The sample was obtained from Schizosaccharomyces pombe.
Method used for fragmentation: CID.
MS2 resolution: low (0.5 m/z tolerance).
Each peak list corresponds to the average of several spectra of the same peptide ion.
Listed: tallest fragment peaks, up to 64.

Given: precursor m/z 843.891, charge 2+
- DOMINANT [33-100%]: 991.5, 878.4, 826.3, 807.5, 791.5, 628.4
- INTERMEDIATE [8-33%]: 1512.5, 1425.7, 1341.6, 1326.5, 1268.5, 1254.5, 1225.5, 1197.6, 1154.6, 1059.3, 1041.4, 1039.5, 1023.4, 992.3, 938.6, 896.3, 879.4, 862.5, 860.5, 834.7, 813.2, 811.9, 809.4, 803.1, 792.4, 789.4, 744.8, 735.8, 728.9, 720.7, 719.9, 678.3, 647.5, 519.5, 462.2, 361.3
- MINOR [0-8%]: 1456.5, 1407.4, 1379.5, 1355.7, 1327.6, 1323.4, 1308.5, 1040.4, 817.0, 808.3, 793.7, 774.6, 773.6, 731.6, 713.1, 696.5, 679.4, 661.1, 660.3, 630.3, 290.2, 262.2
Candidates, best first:
  TETSNYIAC[+57.0215]QGSISR - near certain
Modifications: carbamidomethylation on C9; Chemical formula: C68H111N21O27S; Calculated monoisotopic mass: 1685.7679 Da; Intensity explained: 49%; Protein: Tyrosine-protein phosphatase 1 (pyp1, P27574); Residues: 332-346
Peak annotations: 262.2 (y(2)), 462.2 (y(4)), 519.5 (y(5)), 630.3 (y(6)-NH3), 647.5 (y(6)), 678.3 (b(6)-H2O), 696.5 (b(6)), 728.9 (y(13) 2+), 789.4 (y(7)-H2O), 791.5 (b(7)-H2O), 793.7 (y(14) 2+), 807.5 (y(7)), 809.4 (b(7)), 834.7 (precursor-H2O 2+), 860.5 (y(8)-H2O), 862.5 (b(8)-H2O), 878.4 (y(8)), 879.4 (y(8) 13C), 991.5 (y(9)), 1023.4 (b(9)-NH3), 1154.6 (y(10)), 1197.6 (a(11)), 1225.5 (b(11)), 1268.5 (y(11)), 1355.7 (y(12)), 1425.7 (b(13)), 1512.5 (b(14))